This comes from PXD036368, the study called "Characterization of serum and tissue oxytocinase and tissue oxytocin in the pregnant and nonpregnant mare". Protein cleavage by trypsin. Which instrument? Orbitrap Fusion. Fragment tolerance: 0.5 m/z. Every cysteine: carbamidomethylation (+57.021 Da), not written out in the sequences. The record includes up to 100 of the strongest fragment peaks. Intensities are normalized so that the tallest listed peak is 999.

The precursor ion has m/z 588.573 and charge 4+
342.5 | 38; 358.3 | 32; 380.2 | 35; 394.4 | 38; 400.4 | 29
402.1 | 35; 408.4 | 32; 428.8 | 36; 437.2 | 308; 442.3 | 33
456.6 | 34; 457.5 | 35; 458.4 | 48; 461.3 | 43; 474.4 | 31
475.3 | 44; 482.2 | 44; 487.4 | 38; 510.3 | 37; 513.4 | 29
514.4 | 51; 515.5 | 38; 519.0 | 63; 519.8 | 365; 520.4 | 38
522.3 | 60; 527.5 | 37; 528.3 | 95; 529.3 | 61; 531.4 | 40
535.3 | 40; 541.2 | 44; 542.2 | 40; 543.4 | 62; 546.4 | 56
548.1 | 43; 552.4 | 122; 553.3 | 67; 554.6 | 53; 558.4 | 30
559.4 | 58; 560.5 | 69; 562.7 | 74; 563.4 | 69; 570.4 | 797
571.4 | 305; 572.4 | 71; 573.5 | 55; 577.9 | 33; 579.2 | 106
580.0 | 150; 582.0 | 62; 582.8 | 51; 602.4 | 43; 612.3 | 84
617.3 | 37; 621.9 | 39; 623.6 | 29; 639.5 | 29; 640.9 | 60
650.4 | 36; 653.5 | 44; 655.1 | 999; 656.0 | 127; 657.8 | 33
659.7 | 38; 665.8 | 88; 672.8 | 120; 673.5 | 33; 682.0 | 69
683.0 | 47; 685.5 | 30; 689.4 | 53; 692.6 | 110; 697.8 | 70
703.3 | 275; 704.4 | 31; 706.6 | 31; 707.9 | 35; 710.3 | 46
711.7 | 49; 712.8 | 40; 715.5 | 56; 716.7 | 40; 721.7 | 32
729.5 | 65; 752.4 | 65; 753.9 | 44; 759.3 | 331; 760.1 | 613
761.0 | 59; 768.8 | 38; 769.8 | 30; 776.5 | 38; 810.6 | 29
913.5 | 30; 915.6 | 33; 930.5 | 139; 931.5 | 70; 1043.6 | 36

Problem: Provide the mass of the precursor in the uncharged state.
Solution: With 1.00728 as the proton mass, (m/z − 1.00728) × 4 = 2350.263 Da.

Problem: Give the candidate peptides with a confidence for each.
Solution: PFLELDTNLPADRVPAGLEKR
Assignment confidence: 98%
Alternatives: none in contention

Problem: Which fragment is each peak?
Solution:
655.1 → y12++
437.2 → y12+++
703.3 → y19+++
930.5 → b8+
528.3 → y4-NH3+
665.8 → y18+++
931.5 → b8+ 13C
602.4 → y5+
1043.6 → b9+